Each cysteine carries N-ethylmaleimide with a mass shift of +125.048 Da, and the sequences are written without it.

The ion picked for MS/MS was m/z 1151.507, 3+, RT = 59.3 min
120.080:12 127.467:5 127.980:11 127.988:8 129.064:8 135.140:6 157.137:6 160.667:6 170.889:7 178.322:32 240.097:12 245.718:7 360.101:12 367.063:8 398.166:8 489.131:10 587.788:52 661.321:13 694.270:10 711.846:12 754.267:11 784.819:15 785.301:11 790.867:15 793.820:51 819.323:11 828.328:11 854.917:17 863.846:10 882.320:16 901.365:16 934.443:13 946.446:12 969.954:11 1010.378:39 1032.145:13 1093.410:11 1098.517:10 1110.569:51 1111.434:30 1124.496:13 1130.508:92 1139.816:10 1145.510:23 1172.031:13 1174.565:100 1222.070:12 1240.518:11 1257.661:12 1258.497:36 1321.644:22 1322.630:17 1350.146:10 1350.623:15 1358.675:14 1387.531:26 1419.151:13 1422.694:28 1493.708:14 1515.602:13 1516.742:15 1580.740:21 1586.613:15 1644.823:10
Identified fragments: 1174.565: y9+; 587.788: y9++; 1110.569: y9-CH4SO+; 793.820: b13++; 1010.378: b8+; 1258.497: b10+; 1111.434: b9+; 1422.694: y11+; 1387.531: b11+; 1145.510: prec-H2O+++; 1321.644: y10+; 1580.740: y13+; 854.917: y15++; 882.320: b7+; 901.365: b16++; 790.867: y13++; 784.819: b13-H2O++; 1586.613: b13+; 1493.708: y12+; 661.321: y10++; 1515.602: b12+; 120.080: F immonium; 1222.070: y22++; 360.101: b3+; 711.846: y11++; 785.301: b13-NH3++; 754.267: b6+; 828.328: b14-H2O++; 1093.410: b9-H2O+; 694.270: b11++; 1644.823: y15-CH4SO+; 1350.146: y24++; 863.846: b15-H2O++; 129.064: internal AG
Sequence: [+42.0106]-SDDEQHQQTFEQASAGASATFPM[+15.9949]QCSALRK
Conf.: 0.99
Elemental formula: C143H218N42O54S2
Calculated monoisotopic mass: 3451.5045 Da
Matched intensity: 64%
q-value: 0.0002
Protein match: Eukaryotic translation initiation factor 5A (AAT19DRAFT_10527, A0A2S9ZZ14)
Protein's organism: Rhodotorula toruloides
Precursor neutral mass: 3451.499 Da

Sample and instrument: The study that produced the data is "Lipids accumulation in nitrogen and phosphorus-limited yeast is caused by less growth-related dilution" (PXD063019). Organisms in this study: Yarrowia lipolytica and Rhodotorula toruloides. The sample: strain: IFO0880; material: cells; method: label-free data-dependent acquisition, Orbitrap Fusion Lumos. The protein sample was treated with trypsin for digestion. Peptide fragmentation: HCD.